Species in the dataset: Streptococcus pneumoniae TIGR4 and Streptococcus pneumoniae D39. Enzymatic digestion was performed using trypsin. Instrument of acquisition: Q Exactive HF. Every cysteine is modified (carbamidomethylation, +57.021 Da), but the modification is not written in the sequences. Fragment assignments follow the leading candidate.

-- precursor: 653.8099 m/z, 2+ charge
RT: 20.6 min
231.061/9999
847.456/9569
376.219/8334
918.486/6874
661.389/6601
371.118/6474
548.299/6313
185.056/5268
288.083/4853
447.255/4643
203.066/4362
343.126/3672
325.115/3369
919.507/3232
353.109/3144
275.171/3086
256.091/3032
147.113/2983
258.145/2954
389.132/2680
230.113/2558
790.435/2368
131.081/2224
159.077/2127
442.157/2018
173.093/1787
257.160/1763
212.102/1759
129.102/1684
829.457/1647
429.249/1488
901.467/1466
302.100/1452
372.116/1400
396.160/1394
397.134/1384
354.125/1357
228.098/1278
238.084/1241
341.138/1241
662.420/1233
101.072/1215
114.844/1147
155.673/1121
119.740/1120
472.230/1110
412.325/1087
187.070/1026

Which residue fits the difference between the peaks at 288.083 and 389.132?
They sit 101.049 apart, and that matches threonine (T) (residue mass 101.048).

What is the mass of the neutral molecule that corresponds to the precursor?
1305.605 Da; that is (m/z − 1.00728) times 2.

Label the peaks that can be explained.
147.11	y1
275.17	y2
376.22	y3
447.26	y4
548.30	y5
661.39	y6
790.44	y7
847.46	y8
918.49	y9
231.06	b2
288.08	b3
389.13	b4
129.10	y1-H2O
257.16	y2-H2O
258.15	y2-NH3
429.25	y4-H2O
901.47	y9-NH3
371.12	b4-H2O
442.16	b5-H2O
203.07	a2
131.08	internal GT-CO
159.08	internal GT
173.09	internal TA
187.07	internal GE
212.10	internal TQ-H2O
230.11	internal TQ
101.07	imm. Q

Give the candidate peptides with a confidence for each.
DDGTAGELTATQK (prob. 99%)

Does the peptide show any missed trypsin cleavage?
Missed sites: 0.

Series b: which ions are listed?
b2, b3 and b4.